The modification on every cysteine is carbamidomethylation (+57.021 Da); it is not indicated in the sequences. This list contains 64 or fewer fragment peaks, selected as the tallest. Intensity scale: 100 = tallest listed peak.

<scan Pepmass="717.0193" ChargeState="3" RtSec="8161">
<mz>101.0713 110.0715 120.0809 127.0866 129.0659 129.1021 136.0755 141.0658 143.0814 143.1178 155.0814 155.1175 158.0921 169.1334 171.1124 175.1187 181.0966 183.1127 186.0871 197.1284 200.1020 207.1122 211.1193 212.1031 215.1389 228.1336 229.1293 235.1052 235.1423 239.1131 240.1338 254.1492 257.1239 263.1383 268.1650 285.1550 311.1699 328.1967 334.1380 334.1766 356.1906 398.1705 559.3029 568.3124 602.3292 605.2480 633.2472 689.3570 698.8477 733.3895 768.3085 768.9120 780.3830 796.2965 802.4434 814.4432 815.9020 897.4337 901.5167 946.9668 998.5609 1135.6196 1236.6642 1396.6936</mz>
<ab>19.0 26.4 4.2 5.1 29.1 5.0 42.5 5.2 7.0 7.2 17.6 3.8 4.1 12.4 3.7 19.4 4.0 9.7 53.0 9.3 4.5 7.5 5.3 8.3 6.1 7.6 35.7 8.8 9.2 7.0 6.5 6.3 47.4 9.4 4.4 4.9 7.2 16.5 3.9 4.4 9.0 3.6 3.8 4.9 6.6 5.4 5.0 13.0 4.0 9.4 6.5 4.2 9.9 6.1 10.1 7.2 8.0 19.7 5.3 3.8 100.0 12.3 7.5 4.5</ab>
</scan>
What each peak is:
175.1187 y1
602.3292 y6
689.3570 y7
802.4434 y8
901.5167 y9
998.5609 y10
1135.6196 y11
568.3124 y11^2+
1236.6642 y12
1396.6936 y13
698.8477 y13^2+
780.3830 y14^2+
815.9020 y15^2+
897.4337 y16^2+
946.9668 y17^2+
129.0659 b2
186.0871 b3
257.1239 b4
356.1906 b5
559.3029 y11-H2O^2+
239.1131 b4-H2O
101.0713 a2
158.0921 a3
229.1293 a4
328.1967 a5
143.1178 int(AV-CO)
169.1334 int(PV-CO)
171.1124 int(AV)
197.1284 int(PV)
200.1020 int(AGA)
207.1122 int(YA-CO)
228.1336 int(GAV)
235.1052 int(YA)
235.1423 int(VY-CO)
263.1383 int(VY)
334.1766 int(AVY)
398.1705 int(YAY)
110.0715 Imm-H
136.0755 Imm-Y
Top candidate: GAGAVYAYCTHPVLSGGAIER, 0.99
Molecular formula: C94H145N27O29S; Explained intensity: 79%; Cleavages seen: 15 of 20; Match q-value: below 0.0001; Species: Bordetella bronchiseptica; Precursor neutral mass: 2148.036 Da; Order taken from the database: G1-A2, G16-E20

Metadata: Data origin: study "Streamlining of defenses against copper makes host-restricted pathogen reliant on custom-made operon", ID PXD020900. organism=Bordetella bronchiseptica. Experimental condition: material: cells; medium: Stainer-Scholte medium. Enzymatic digestion was performed using trypsin. MS used: Q Exactive.